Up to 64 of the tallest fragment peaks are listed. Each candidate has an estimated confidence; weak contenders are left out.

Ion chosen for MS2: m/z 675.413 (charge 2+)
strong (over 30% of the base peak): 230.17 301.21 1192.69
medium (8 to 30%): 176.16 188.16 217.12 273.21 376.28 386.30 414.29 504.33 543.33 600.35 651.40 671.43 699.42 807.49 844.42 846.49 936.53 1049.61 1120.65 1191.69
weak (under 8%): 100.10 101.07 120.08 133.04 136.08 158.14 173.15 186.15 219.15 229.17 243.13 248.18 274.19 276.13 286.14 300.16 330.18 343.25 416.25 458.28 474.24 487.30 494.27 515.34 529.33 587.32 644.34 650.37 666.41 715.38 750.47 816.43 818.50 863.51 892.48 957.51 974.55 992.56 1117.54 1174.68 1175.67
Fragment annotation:
ion	m/z
y(1)+ +K[TMT6plex]	376.28
y(2)+ +Q	504.33
y(3)+ +F	651.40
y(4)+ +V	750.47
y(5)+ +G	807.49
y(6)+ +E	936.53
y(7)+ +L	1049.61
b(1)+ +[TMT6plex]-A	301.21
b(2)+ +L	414.29
b(3)+ +E	543.33
b(4)+ +G	600.35
b(5)+ +V	699.42
b(6)+ +F	846.49
b(7)+ +Q	974.55
y(2)-NH3+	487.30
a(1)+	273.21
a(2)+	386.30
a(3)+	515.34
a(5)+	671.43
a(6)+	818.50
precursor-H2O++	666.41
internal LE	243.13
internal FQ	276.13
internal EGV	286.14
internal LEG	300.16
imm. Q	101.07
imm. F	120.08
tag ion	230.17
Interpretation: [TMT6plex]-ALEGVFQK[TMT6plex] (almost certain, 99%)
Mods: a TMT 6/10/11-plex tag on the N-terminus and a TMT 6/10/11-plex tag on K8; Cleavages seen: 7 of 7; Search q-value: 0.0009; Precursor neutral mass: 1348.811 Da; Stretches of unproven order: none

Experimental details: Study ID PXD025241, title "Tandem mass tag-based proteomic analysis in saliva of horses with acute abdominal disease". Source organism: Equus caballus. Recorded for this sample: material: saliva; mixed conditions: acute abdominal disease and healthy horses with pooled internal standard. The peptides come from proteins digested with trypsin. Instrument used: Q Exactive Plus.